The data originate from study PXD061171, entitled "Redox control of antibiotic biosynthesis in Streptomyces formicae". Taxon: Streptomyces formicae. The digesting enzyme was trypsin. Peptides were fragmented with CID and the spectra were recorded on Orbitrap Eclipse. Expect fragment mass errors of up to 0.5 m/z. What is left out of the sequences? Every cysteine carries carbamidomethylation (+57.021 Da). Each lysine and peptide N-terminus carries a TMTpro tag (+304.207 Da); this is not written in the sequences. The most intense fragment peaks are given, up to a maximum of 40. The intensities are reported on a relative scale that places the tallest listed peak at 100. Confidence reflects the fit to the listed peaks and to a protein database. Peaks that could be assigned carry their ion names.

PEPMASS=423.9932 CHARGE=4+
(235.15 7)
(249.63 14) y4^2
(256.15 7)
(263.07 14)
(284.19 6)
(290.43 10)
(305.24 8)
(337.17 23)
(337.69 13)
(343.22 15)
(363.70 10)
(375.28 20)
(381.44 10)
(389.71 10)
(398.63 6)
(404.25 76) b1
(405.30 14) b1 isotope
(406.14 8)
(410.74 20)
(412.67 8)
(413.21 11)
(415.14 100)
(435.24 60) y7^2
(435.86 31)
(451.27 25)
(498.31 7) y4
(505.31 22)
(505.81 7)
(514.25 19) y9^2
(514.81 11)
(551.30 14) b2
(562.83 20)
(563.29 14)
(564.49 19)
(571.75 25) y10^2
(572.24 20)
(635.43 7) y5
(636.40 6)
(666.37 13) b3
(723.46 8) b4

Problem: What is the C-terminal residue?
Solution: Arginine, written R.

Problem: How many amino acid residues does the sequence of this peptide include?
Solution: 12 residues long.

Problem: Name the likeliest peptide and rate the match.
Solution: VFDGTPHHPLLR (0.99)

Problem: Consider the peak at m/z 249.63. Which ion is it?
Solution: mz=249.63; ion=y4^2; description=the last 4 residues (PLLR), charge 2+

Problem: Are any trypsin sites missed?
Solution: No missed cleavages.

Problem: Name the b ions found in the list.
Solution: b1, b2, b3 and b4.

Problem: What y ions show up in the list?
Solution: y4, y5, y7, y9 and y10.